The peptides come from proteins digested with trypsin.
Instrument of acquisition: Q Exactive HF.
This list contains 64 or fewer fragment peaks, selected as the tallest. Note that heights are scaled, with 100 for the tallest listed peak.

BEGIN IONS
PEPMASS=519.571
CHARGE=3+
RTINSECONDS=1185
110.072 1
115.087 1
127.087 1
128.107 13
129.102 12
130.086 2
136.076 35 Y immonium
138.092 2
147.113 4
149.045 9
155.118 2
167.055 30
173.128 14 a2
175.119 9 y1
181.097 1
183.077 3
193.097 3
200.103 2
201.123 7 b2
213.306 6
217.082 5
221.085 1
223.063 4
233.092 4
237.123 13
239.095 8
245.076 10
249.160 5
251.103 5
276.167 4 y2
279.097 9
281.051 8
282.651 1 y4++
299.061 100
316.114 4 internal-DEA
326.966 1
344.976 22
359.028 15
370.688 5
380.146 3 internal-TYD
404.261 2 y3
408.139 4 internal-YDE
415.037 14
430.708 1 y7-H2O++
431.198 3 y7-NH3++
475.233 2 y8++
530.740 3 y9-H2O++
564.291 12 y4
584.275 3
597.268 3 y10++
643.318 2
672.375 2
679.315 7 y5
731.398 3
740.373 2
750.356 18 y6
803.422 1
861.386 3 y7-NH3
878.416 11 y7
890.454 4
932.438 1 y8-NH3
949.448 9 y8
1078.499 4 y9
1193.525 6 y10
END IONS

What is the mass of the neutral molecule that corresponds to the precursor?
The m/z less the proton mass (1.00728), all multiplied by 3, is 1555.691 Da.

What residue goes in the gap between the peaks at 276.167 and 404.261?
Gap: 128.094 | Match: lysine (K) | Residue mass: 128.095

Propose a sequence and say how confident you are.
VTYDEAQADC(cam)KTR [very high, 99%]

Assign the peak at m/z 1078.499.
m/z 1078.499 is assigned as y9, that is, the last 9 residues (EAQADCKTR), charge 1+.